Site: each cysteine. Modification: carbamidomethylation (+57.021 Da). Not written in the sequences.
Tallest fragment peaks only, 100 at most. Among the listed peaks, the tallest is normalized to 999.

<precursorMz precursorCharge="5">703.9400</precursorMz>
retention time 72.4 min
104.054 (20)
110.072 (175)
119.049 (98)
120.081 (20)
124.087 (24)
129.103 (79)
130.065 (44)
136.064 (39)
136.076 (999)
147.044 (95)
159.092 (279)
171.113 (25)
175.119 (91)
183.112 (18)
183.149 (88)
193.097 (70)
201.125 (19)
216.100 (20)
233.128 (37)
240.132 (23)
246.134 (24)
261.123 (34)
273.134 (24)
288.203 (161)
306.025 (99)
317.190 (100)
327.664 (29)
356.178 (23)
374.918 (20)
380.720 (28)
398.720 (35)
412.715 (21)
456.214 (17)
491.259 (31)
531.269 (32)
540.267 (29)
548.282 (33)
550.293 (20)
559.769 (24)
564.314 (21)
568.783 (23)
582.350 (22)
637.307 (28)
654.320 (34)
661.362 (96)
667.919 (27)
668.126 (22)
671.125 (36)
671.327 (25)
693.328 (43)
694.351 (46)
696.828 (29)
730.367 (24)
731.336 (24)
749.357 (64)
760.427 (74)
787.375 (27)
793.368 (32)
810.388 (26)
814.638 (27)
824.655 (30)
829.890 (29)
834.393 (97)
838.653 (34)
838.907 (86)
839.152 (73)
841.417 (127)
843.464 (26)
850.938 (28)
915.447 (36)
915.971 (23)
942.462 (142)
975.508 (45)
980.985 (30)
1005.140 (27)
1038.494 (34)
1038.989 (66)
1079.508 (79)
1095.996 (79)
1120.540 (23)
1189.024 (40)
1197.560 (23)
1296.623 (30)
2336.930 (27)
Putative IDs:
1) YPIEHGIITNWDDM(+15.99)EK(+42.05)IWHHTFYNELR | 20%
2) YPIEHGIITNWDDMEK(+42.05)IW(+15.99)HHTFYNELR | 15%
Ion assignments (first sequence): 175.119: y1 | 288.203: y2 | 694.351: y5 | 841.417: y6 | 942.462: y7 | 1079.508: y8 | 540.267: y8²⁺ | 843.464: y12²⁺ | 1038.989: y15²⁺ | 731.336: y16³⁺ | 793.368: y17³⁺ | 1005.140: y23³⁺ | 671.327: y26⁵⁺ | 261.123: b2 | 531.269: y8-H2O²⁺ | 693.328: y10-NH3²⁺ | 654.320: b11-NH3²⁺ | 233.128: a2 | 171.113: int GI | 104.054: Imm-M | 110.072: Imm-H | 120.081: Imm-F | 136.076: Imm-Y | 159.092: Imm-W

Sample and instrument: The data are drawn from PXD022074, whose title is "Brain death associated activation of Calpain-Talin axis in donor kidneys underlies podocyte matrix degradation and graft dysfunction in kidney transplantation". organism=Homo sapiens. The sample: run type: fraction series; material: kidney cortex biopsy, pooled; fraction: gel slice 15. Protein digestion was performed with trypsin. Instrument used: Q Exactive HF.